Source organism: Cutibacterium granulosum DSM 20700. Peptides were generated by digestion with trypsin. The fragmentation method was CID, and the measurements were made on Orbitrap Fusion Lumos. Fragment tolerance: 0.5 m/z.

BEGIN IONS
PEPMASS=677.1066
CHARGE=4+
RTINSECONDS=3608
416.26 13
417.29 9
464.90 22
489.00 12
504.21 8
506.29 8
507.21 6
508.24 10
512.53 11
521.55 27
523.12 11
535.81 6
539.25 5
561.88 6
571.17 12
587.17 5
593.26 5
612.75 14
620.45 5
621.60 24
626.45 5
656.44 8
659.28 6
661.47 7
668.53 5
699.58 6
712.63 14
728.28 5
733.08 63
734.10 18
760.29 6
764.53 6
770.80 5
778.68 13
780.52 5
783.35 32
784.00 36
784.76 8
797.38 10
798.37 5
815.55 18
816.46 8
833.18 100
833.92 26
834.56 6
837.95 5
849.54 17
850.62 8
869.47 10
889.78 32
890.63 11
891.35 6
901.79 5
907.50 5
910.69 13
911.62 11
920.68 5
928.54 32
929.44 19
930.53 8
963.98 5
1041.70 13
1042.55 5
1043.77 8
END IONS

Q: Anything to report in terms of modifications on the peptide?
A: No.

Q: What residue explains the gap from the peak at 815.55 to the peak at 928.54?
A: That is a gap of 112.99, so it matches leucine or isoleucine (L/I) (residue mass 113.08).

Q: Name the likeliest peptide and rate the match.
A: VTNTPTSGGILVTPILAGWDEDRHR
Estimated probability: 99%

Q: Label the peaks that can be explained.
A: 712.63 y(5); 733.08 y(12)^2; 833.18 y(14)^2; 889.78 y(15)^2; 416.26 b(4); 815.55 b(9); 928.54 b(10); 1041.70 b(11); 571.17 b(12)^2; 621.60 b(13)^2; 783.35 b(16)^2 or y(13)^2; 816.46 b(9) isotope; 929.44 b(10) isotope; 1042.55 b(11) isotope

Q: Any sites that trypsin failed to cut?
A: It contains 1, located after R23.

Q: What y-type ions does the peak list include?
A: y5, y12, y14 and y15.

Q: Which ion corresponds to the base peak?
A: Identity of m/z 833.18: y(14)^2 - the last 14 residues (VTPILAGWDEDRHR), charge 2+.

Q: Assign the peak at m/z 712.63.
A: The ion y(5) accounts for m/z 712.63: the last 5 residues (EDRHR), charge 1+.